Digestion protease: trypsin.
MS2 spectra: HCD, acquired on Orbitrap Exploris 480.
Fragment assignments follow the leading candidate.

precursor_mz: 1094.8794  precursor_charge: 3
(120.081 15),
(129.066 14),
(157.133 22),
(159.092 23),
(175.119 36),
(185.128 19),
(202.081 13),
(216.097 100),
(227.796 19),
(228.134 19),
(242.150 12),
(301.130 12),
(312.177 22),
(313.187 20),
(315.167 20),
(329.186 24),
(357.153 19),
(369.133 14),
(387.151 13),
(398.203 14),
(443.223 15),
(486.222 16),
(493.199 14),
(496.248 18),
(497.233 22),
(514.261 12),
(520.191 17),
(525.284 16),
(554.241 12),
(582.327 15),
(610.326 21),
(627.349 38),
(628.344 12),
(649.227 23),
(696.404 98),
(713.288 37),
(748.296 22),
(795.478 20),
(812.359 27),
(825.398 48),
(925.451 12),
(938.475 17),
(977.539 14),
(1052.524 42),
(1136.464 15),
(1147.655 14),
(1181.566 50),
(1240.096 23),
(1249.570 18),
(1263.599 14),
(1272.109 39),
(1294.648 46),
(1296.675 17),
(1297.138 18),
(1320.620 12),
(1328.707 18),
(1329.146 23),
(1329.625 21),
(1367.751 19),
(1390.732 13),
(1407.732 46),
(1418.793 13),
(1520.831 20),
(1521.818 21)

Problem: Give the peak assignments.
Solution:
ion	m/z
y1 +R	175.119
y2 +H	312.177
y4 +NV	525.284
y7 +GNE	825.398
y8 +L	938.475
y9 +N	1052.524
y10 +E	1181.566
y11 +L	1294.648
y12 +L	1407.732
y13 +L	1520.831
y21^2	1272.109
b2 +AL	185.128
b3 +Q	313.187
b5 +SN	514.261
b6 +I	627.349
y21-17^2	1263.599
b5-18	496.248
b5-17	497.233
b6-17	610.326
a2	157.133
int(SNI)	315.167
int(LQSN)	443.223
int(PFC[Carbamidomethyl]DE)	649.227
int(PFC[Carbamidomethyl]DEV)	748.296
imm F	120.081

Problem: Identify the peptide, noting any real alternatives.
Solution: ALQSNILPFC[Carbamidomethyl]DEVM[Oxidation]QLLLENLGNENVHR
ID confidence: near certain

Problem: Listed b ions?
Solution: b2, b3, b5 and b6.

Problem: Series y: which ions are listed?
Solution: y1, y2, y4, y7, y8, y9, y10, y11, y12, y13 and y21.